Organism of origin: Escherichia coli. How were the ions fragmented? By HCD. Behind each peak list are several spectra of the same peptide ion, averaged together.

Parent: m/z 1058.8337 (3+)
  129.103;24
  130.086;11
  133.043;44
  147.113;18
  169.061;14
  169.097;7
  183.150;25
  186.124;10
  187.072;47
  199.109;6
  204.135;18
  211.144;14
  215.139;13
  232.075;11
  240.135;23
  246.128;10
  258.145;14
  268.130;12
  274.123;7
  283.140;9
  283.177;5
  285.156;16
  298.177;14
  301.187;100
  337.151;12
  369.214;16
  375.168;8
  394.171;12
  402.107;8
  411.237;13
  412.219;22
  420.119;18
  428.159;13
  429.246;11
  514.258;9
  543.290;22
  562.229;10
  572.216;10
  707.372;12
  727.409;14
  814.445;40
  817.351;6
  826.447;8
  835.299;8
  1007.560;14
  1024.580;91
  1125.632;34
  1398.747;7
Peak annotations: 129.103 [y1-H2O], 130.086 [y1-NH3], 133.043 [C(cam) immonium], 147.113 [y1], 169.061 [b2-H2O], 183.150 [internal PI-CO], 186.124 [y2-H2O], 187.072 [b2], 199.109 [internal TP], 204.135 [y2], 211.144 [internal PI], 215.139 [internal IT], 232.075 [internal AC[Carbamidomethyl]], 246.128 [internal C[Carbamidomethyl]I-CO], 258.145 [a3], 268.130 [b3-H2O], 274.123 [internal C[Carbamidomethyl]I], 283.140 [internal QPG], 283.177 [y3-H2O], 285.156 [internal GLN], 298.177 [internal PIS], 301.187 [y3], 369.214 [internal PISA], 375.168 [internal C[Carbamidomethyl]IT], 411.237 [y4-H2O], 412.219 [y4-NH3], 420.119 [internal C[Carbamidomethyl]GSD], 428.159 [b4-H2O], 429.246 [y4], 543.290 [y5], 572.216 [b6-H2O], 727.409 [y7], 814.445 [y8], 1007.560 [y10-NH3], 1024.580 [y10], 1125.632 [y11], 1398.747 [y13]
Match: EGVC[Carbamidomethyl]GSDGLNMN[Deamidated]GKN[Deamidated]GLAC[Carbamidomethyl]ITPISALNQPGK (0.65); alternatively EGVC[Carbamidomethyl]GSDGLN[Deamidated]MNGKN[Deamidated]GLAC[Carbamidomethyl]ITPISALNQPGK (0.15); alternatively EGVC[Carbamidomethyl]GSDGLN[Deamidated]MN[Deamidated]GKNGLAC[Carbamidomethyl]ITPISALNQPGK (0.10)
Too few site-determining ions to place the modification firmly.